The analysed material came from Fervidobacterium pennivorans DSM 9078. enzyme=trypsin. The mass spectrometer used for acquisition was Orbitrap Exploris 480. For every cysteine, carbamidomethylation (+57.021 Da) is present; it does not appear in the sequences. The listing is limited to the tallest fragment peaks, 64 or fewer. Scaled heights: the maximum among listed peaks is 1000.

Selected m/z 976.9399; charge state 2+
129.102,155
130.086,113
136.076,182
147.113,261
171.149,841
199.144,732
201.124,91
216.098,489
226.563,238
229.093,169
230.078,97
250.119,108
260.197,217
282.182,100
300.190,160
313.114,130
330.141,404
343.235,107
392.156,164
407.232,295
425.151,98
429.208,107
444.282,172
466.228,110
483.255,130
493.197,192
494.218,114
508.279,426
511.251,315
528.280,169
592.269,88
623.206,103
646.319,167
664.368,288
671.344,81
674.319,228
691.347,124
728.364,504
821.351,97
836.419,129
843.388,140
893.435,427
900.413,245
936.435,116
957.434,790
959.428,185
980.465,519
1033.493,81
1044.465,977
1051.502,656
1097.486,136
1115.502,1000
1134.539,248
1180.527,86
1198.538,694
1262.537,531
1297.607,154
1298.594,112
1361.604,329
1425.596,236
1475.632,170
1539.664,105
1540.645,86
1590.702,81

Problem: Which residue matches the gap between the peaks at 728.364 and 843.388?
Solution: Between the peaks lies a gap of 115.024, matching aspartate (D), for which the residue mass is 115.027.

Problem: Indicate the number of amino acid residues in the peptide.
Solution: The peptide is 18 residues long.

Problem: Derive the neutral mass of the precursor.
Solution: Taking the proton mass 1.00728 off the m/z and then multiplying by 2 gives 1951.865 Da.

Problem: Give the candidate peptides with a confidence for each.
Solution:
  VVTNNYM(+15.99)ASGGDGYTM(+15.99)LK	99%

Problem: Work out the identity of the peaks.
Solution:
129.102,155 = y1-H2O+
130.086,113 = y1-NH3+
136.076,182 = immonium Y
147.113,261 = y1+
171.149,841 = a2+
199.144,732 = b2+
201.124,91 = internal VT
216.098,489 = internal TN
226.563,238 = unknown
229.093,169 = internal NN
230.078,97 = internal GGD
250.119,108 = unknown
260.197,217 = y2+
282.182,100 = b3-H2O+
300.190,160 = b3+
313.114,130 = unknown
330.141,404 = internal TNN
343.235,107 = y3-CH4SO+
392.156,164 = internal NNY
407.232,295 = y3+
425.151,98 = internal NYM(+15.99)
429.208,107 = internal VTNN
444.282,172 = y4-CH4SO+
466.228,110 = unknown
483.255,130 = unknown
493.197,192 = unknown
494.218,114 = unknown
508.279,426 = y4+
511.251,315 = b5-NH3+
528.280,169 = b5+
592.269,88 = unknown
623.206,103 = unknown
646.319,167 = unknown
664.368,288 = y6-CH4SO+
671.344,81 = y5+
674.319,228 = b6-NH3+
691.347,124 = b6+
728.364,504 = y6+
821.351,97 = b7-NH3+
836.419,129 = y8-CH4SO+
843.388,140 = y7+
893.435,427 = y9-CH4SO+
900.413,245 = y8+
936.435,116 = unknown
957.434,790 = y9+
959.428,185 = unknown
980.465,519 = y10-CH4SO+
1033.493,81 = unknown
1044.465,977 = y10+
1051.502,656 = y11-CH4SO+
1097.486,136 = y11-H2O+
1115.502,1000 = y11+
1134.539,248 = unknown
1180.527,86 = unknown
1198.538,694 = y12-CH4SO+
1262.537,531 = y12+
1297.607,154 = unknown
1298.594,112 = unknown
1361.604,329 = y13-CH4SO+
1425.596,236 = y13+
1475.632,170 = unknown
1539.664,105 = unknown
1540.645,86 = unknown
1590.702,81 = unknown

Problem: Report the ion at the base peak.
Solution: The ion observed at m/z 1115.502 is y11+. It represents the last 11 residues (ASGGDGYTMLK), charge 1+.